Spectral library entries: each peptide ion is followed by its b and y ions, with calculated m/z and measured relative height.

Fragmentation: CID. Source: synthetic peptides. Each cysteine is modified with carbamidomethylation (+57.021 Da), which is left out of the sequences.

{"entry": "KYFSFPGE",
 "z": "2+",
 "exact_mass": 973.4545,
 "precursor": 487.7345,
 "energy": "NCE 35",
 "mz": [827.409, 770.387, 683.304, 673.334, 536.235, 526.266, 449.203, 439.234, 414.208, 385.697, 302.135, 292.166, 205.082, 148.060],
 "ab": [9, 3, 7, 97, 11, 12, 15, 18, 3, 4, 100, 5, 3, 3],
 "label": ["b7", "b6", "y6", "b5", "y5", "b4", "y4", "b3", "b7^2+", "b6^2+", "y3", "b2", "y2", "y1"]}

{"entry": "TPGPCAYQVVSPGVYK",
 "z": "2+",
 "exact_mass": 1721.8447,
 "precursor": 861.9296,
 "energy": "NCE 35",
 "mz": [1576.746, 1524.752, 1467.730, 1413.683, 1370.677, 1314.615, 1210.647, 1160.541, 1139.609, 1073.508, 976.546, 974.440, 875.372, 848.488, 811.406, 762.879, 749.419, 747.313, 734.369, 685.842, 650.351, 584.250, 563.319, 466.266, 409.245, 310.176],
 "ab": [5, 12, 4, 10, 4, 3, 15, 15, 46, 23, 21, 10, 9, 15, 32, 100, 24, 8, 40, 2, 41, 3, 39, 2, 2, 9],
 "label": ["b15", "y14", "y13", "b14", "y12", "b13", "y11", "b11", "y10", "b10", "y9", "b9", "b8", "y8", "y15^2+", "y14^2+", "y7", "b7", "y13^2+", "y12^2+", "y6", "b6", "y5", "y4", "y3", "y2"]}

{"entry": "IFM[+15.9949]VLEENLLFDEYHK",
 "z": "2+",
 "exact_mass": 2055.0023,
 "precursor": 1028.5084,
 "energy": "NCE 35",
 "mz": [1909.904, 1795.857, 1772.845, 1648.822, 1609.782, 1549.753, 1480.739, 1436.669, 1365.712, 1307.627, 1218.644, 1178.584, 1105.560, 1064.541, 992.476, 971.966, 955.456, 951.457, 898.432, 878.433, 838.373, 824.914, 775.380, 749.390, 691.305, 620.348, 576.278, 507.264, 447.235, 408.195],
 "ab": [6, 3, 3, 16, 6, 41, 12, 81, 16, 66, 38, 56, 50, 25, 22, 12, 12, 81, 41, 28, 100, 9, 6, 19, 38, 9, 25, 16, 9, 12],
 "label": ["b15", "y14", "b14", "y13", "b13", "y12", "b12", "y11", "b11", "y10", "b10", "y9", "b9", "y8", "b8", "y15^2+", "b15^2+", "y7", "y14^2+", "b7", "y6", "y13^2+", "y12^2+", "b6", "y5", "b5", "y4", "b4", "y3", "b3"]}

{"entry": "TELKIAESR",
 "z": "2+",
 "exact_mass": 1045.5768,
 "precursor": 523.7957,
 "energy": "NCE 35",
 "mz": [872.472, 816.494, 785.440, 703.410, 656.398, 585.361, 575.315, 473.272, 472.277, 462.231, 408.751, 391.194, 352.208, 344.182, 262.151, 231.098, 175.119],
 "ab": [1, 26, 41, 31, 5, 19, 90, 6, 8, 52, 100, 8, 7, 14, 51, 31, 2],
 "label": ["b8", "y7", "b7", "y6", "b6", "b5", "y5", "y8^2+", "b4", "y4", "y7^2+", "y3", "y6^2+", "b3", "y2", "b2", "y1"]}

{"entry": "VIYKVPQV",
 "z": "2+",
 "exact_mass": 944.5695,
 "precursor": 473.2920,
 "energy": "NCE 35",
 "mz": [846.508, 828.498, 733.424, 603.386, 570.361, 504.318, 442.266, 423.758, 414.753, 376.223, 367.216, 343.198, 246.145, 213.160],
 "ab": [1, 9, 100, 12, 5, 2, 3, 3, 32, 3, 1, 13, 2, 31],
 "label": ["y7", "b7", "y6", "b5", "y5", "b4", "y4", "y7^2+", "b7^2+", "b3", "y6^2+", "y3", "y2", "b2"]}

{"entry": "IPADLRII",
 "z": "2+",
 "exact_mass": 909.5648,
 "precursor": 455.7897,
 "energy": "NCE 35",
 "mz": [797.488, 779.477, 700.435, 666.393, 629.398, 514.371, 401.287, 399.248, 397.208, 390.242, 333.700, 245.186, 211.144, 132.102],
 "ab": [8, 12, 14, 9, 4, 4, 1, 100, 3, 9, 3, 5, 4, 1],
 "label": ["y7", "b7", "y6", "b6", "y5", "y4", "y3", "y7^2+", "b4", "b7^2+", "b6^2+", "y2", "b2", "y1"]}

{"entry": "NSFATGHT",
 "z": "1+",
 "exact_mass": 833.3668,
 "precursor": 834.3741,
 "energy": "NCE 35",
 "mz": [720.331, 715.316, 633.299, 578.257, 486.231, 420.188, 415.194, 349.151, 314.146, 257.124],
 "ab": [9, 100, 16, 2, 16, 1, 20, 2, 10, 6],
 "label": ["y7", "b7", "y6", "b6", "y5", "b4", "y4", "b3", "y3", "y2"]}

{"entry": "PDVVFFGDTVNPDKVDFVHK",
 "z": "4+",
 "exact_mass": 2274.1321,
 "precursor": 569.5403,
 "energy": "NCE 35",
 "mz": [978.457, 932.965, 877.409, 873.423, 872.499, 859.431, 815.909, 785.897, 762.382, 757.386, 744.404, 726.700, 710.349, 705.361, 699.872, 688.358, 655.335, 649.349, 645.336, 622.312, 599.814, 558.292, 542.793, 530.309, 524.267, 505.260, 494.267, 466.917, 436.753, 433.235, 411.224, 400.212, 383.240, 323.171, 312.155, 284.172, 265.658, 213.087],
 "ab": [5, 4, 6, 4, 1, 13, 1, 100, 4, 42, 2, 3, 6, 17, 34, 6, 6, 37, 5, 9, 70, 55, 23, 25, 33, 15, 2, 14, 2, 4, 13, 3, 5, 2, 9, 1, 3, 4],
 "label": ["b9", "y16^2+", "b8", "b16^2+", "y7", "y15^2+", "b15^2+", "y14^2+", "b7", "y13^2+", "y6", "y19^3+", "b19^3+", "b6", "y12^2+", "y18^3+", "y17^3+", "y11^2+", "y5", "y16^3+", "y10^2+", "b5", "y9^2+", "y4", "y14^3+", "y13^3+", "y8^2+", "y12^3+", "y7^2+", "y11^3+", "b4", "y10^3+", "y3", "y5^2+", "b3", "y2", "y4^2+", "b2"]}

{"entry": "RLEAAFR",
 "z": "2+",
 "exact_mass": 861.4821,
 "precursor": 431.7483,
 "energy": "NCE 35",
 "mz": [706.388, 688.378, 593.304, 541.309, 470.272, 464.262, 399.235, 393.224, 353.698, 344.692, 322.187, 271.158, 270.192, 175.119],
 "ab": [69, 100, 36, 73, 15, 62, 57, 10, 2, 2, 5, 2, 9, 49],
 "label": ["y6", "b6", "y5", "b5", "b4", "y4", "b3", "y3", "y6^2+", "b6^2+", "y2", "b5^2+", "b2", "y1"]}

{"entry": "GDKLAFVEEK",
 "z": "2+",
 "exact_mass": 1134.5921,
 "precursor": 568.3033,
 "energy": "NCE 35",
 "mz": [989.494, 860.451, 835.456, 731.409, 722.372, 651.335, 632.340, 539.793, 504.266, 485.272, 414.235, 405.198, 326.171, 301.151, 276.155],
 "ab": [30, 100, 32, 19, 28, 23, 12, 2, 12, 9, 6, 9, 1, 12, 33],
 "label": ["b9", "b8", "y7", "b7", "y6", "y5", "b6", "y9^2+", "y4", "b5", "b4", "y3", "y5^2+", "b3", "y2"]}

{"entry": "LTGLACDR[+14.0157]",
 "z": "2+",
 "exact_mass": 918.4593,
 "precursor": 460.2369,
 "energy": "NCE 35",
 "mz": [806.383, 731.339, 705.335, 648.313, 616.312, 535.229, 464.192, 403.695, 385.245, 353.171, 304.162, 272.160, 268.118, 215.139, 189.135],
 "ab": [8, 2, 100, 6, 1, 67, 2, 19, 21, 9, 4, 7, 1, 24, 5],
 "label": ["y7", "b7", "y6", "y5", "b6", "y4", "y3", "y7^2+", "b4", "y6^2+", "y2", "b3", "y4^2+", "b2", "y1"]}

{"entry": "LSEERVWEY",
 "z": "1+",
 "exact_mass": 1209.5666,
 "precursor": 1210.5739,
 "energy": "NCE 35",
 "mz": [1097.490, 1029.500, 1010.458, 900.457, 881.415, 752.373, 714.378, 615.310, 497.203, 459.209],
 "ab": [3, 74, 4, 15, 100, 37, 7, 24, 1, 2],
 "label": ["y8", "b8", "y7", "b7", "y6", "y5", "b6", "b5", "y3", "b4"]}

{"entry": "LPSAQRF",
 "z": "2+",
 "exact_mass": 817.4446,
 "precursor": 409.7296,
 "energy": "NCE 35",
 "mz": [705.368, 608.315, 521.283, 450.246, 369.213, 353.188, 327.190, 322.187, 304.661, 298.176, 211.144],
 "ab": [8, 32, 4, 6, 1, 100, 3, 1, 4, 2, 13],
 "label": ["y6", "y5", "y4", "y3", "b4", "y6^2+", "b6^2+", "y2", "y5^2+", "b3", "b2"]}

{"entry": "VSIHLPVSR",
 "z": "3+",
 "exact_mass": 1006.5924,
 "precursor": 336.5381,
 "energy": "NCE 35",
 "mz": [571.356, 550.335, 458.272, 454.769, 437.251, 411.253, 361.219, 354.711, 324.197, 286.182, 275.671, 262.151, 229.640, 187.108],
 "ab": [3, 4, 18, 100, 6, 36, 2, 7, 1, 4, 7, 14, 21, 7],
 "label": ["y5", "b5", "y4", "y8^2+", "b4", "y7^2+", "y3", "y6^2+", "b6^2+", "y5^2+", "b5^2+", "y2", "y4^2+", "b2"]}